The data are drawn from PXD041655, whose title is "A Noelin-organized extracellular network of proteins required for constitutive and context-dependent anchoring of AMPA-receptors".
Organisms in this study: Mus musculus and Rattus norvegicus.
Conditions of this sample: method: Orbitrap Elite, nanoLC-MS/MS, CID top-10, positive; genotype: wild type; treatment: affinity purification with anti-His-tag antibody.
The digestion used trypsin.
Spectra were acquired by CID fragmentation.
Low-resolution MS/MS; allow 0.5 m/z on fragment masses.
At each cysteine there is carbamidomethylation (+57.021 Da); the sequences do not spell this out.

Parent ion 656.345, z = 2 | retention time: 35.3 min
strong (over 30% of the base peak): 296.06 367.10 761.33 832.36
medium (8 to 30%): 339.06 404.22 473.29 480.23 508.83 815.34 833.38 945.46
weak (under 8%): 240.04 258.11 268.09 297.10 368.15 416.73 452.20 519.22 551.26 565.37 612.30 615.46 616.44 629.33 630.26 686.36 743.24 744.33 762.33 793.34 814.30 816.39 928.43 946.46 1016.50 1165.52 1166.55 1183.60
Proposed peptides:
- (-17.03)-QALAIANQDKEK: 99%
PTMs: cyclisation to pyroglutamate on the N-terminus | Chemical formula: C56H94N16O20 | Share of listed intensity explained: 96% | Bond coverage: 8 of 11 | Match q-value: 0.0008 | Protein match: MKIAA4127 protein (Bltp3a, Q570Z6) | Residues: 1485-1496 | Species: Mus musculus | Order not shown by the fragments: Q1-A2, N7-Q8, K10-E11
Explained peaks: y2-18 (258.11), a3 (268.09), b3 (296.06), a4 (339.06), b4 (367.10), b4 13C (368.15), y3 (404.22), y7^2 (416.73), a5 (452.20), y8^2 (473.29), b5 (480.23), y9^2 (508.83), y4 (519.22), b6 (551.26), y10^2 (565.37), y5-18 (629.33), y5-17 (630.26), y6-18 (743.24), y6-17 (744.33), y6 (761.33), y6 13C (762.33), b8 (793.34), y7-18 (814.30), y7-17 (815.34), y7-17 13C (816.39), y7 (832.36), y7 13C (833.38), y8-17 (928.43), y8 (945.46), y8 13C (946.46), y9 (1016.50), b11 (1165.52), b11 13C (1166.55), y11-17 (1183.60)